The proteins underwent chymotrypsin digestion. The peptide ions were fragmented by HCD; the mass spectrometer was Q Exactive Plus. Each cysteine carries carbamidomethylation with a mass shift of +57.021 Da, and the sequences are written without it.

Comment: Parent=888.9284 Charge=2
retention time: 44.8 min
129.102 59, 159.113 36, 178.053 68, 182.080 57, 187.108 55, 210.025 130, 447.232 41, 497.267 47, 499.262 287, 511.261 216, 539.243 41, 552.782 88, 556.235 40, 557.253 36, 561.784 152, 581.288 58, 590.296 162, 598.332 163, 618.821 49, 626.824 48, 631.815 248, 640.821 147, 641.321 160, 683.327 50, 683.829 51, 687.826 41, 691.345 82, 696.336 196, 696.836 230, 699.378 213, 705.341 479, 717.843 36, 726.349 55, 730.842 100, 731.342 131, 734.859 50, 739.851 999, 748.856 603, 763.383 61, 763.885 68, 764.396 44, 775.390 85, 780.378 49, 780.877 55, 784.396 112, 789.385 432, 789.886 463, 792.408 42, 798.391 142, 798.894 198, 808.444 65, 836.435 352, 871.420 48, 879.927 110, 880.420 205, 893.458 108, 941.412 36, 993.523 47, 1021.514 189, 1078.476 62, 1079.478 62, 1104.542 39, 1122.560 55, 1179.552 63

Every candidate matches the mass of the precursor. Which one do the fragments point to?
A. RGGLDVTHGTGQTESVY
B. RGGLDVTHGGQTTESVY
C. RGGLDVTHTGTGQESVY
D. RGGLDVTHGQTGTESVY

The answer is D, RGGLDVTHGQTGTESVY.

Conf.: 99%
Assigned peaks: 182.080: y1; 941.412: y9; 1078.476: y10; 499.262: b5; 598.332: b6; 699.378: b7; 836.435: b8; 893.458: b9; 447.232: b9++; 1021.514: b10; 511.261: b10++; 1122.560: b11; 561.784: b11++; 590.296: b12++; 640.821: b13++; 705.341: b14++; 748.856: b15++; 798.391: b16++; 1104.542: b11-H2O; 552.782: b11-H2O++; 581.288: b12-H2O++; 631.815: b13-H2O++; 696.336: b14-H2O++; 739.851: b15-H2O++; 789.385: b16-H2O++; 808.444: a8; 993.523: a10; 879.927: p-H2O++; 880.420: p-NH3++; 159.113: internal SV-CO; 187.108: internal SV; 641.321: b13++ isotope; 696.836: b14-H2O++ isotope; 789.886: b16-H2O++ isotope; 798.894: b16++ isotope; 1079.478: y10 isotope